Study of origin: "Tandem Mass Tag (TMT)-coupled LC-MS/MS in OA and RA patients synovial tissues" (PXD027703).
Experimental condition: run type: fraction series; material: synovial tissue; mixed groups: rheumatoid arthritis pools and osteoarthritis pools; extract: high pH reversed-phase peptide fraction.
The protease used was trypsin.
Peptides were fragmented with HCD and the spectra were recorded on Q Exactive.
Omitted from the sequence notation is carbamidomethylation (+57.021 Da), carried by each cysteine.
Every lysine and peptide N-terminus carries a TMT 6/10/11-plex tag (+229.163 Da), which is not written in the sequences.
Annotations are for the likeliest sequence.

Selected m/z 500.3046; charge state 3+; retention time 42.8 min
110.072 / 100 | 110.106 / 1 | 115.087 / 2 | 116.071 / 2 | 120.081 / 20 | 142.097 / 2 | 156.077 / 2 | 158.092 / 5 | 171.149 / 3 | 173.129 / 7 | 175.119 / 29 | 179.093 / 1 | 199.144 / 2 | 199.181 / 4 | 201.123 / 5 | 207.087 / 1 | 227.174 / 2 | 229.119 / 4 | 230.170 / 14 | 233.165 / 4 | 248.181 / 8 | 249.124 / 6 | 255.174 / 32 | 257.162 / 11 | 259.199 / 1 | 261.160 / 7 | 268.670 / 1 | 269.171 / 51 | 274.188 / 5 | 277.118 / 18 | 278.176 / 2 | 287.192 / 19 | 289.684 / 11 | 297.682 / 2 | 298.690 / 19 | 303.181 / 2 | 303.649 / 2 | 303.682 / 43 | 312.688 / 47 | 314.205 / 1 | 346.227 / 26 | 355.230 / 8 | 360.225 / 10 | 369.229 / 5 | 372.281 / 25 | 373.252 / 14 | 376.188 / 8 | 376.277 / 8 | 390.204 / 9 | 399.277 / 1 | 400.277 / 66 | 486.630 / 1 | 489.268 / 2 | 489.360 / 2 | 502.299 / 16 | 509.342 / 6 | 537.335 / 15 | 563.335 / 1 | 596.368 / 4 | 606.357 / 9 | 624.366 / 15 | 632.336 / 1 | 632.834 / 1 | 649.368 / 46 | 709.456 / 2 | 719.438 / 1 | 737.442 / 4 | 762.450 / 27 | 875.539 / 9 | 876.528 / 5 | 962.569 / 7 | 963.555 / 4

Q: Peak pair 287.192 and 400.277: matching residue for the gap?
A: With a residue mass of 113.084, leucine or isoleucine (L/I) matches the gap of 113.085.

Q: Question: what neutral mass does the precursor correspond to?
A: A neutral mass of 1497.892 Da follows from (m/z − 1.00728) × 3.

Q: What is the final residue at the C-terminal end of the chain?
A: R, arginine.

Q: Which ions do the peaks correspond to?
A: 110.072 (H immonium), 120.081 (F immonium), 158.092 (y1-NH3+), 171.149 (internal-VV-CO), 173.129 (internal-SL-CO), 175.119 (y1+), 199.144 (internal-VV), 199.181 (internal-LI-CO), 201.123 (internal-SL), 227.174 (internal-LI), 229.119 (internal-EV), 230.170 (intact tag), 233.165 (internal-IF-CO), 249.124 (internal-FE-CO), 257.162 (y2-NH3+), 259.199 (a1+), 261.160 (internal-IF), 269.171 (b3++), 274.188 (y2+), 277.118 (internal-FE), 287.192 (b1+), 303.682 (b4-H2O++), 312.688 (b4++), 360.225 (b5-H2O++), 369.229 (b5++), 372.281 (a2+), 373.252 (y3+), 376.188 (internal-FEV), 390.204 (internal-IFE), 400.277 (b2+), 489.268 (internal-IFEV), 502.299 (y4+), 509.342 (a3+), 537.335 (b3+), 606.357 (b4-H2O+), 624.366 (b4+), 632.336 (y5-NH3+), 649.368 (y5+), 719.438 (b5-H2O+), 762.450 (y6+), 875.539 (y7+), 962.569 (y8+)

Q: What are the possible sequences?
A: GLHSLIFEVVR, near certain

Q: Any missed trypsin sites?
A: No.

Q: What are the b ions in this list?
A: b1, b2, b3, b4 and b5.

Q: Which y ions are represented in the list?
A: y1, y2, y3, y4, y5, y6, y7 and y8.

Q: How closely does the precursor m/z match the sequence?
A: The calculated value is m/z 500.3030, and the resulting error is +3.3 ppm.